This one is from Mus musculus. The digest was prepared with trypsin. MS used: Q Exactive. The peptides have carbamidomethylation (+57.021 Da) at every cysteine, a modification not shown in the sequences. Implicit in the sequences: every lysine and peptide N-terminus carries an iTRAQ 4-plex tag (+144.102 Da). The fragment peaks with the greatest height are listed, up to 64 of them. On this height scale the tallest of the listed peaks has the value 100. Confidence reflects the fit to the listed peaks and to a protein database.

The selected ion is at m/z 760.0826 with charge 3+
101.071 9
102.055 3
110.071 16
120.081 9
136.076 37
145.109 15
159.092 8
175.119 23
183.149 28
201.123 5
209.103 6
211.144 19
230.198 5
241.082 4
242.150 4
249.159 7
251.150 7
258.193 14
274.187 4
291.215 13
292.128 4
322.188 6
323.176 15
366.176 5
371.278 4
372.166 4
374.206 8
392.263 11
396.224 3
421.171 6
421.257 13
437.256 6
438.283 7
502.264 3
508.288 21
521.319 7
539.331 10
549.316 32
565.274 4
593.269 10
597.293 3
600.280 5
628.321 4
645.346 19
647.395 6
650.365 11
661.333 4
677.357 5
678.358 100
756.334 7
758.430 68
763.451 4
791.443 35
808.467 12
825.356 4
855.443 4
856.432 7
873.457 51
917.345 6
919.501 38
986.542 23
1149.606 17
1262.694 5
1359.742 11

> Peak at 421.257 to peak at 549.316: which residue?
The residue matching the gap of 128.059 is glutamine (Q), residue mass 128.059.

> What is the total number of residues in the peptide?
Residues: 17.

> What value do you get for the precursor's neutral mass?
2277.226 Da; that is (m/z − 1.00728) times 3.

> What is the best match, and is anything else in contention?
LYQELQPLYLN(deam)LHAYVR, probability 99%

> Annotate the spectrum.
{"y1": 175.119, "y2": 274.187, "y4": 508.288, "y5": 645.346, "y5^2": 323.176, "y6": 758.430, "y7": 873.457, "y8": 986.542, "y9": 1149.606, "y10": 1262.694, "y11": 1359.742, "b1": 258.193, "b2": 421.257, "b3": 549.316, "b4": 678.358, "b5": 791.443, "b6": 919.501, "y5-NH3": 628.321, "y7-NH3": 856.432, "b4-NH3": 661.333, "a1": 230.198, "a3": 521.319, "a4": 650.365, "a5": 763.451, "internal PL-CO": 183.149, "internal HA": 209.103, "internal PL": 211.144, "internal LQ": 242.150, "internal LH": 251.150, "internal YQ": 292.128, "internal LHA": 322.188, "internal N(deam)LH": 366.176, "internal HAY": 372.166, "internal PLY": 374.206, "internal YQE": 421.171, "internal QPLY": 502.264, "Q immonium": 101.071, "E immonium": 102.055, "H immonium": 110.071, "Y immonium": 136.076, "cleaved tag": 145.109}

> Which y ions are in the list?
y1, y2, y4, y5, y6, y7, y8, y9, y10 and y11.

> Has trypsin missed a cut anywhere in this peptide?
Missed cleavages: none.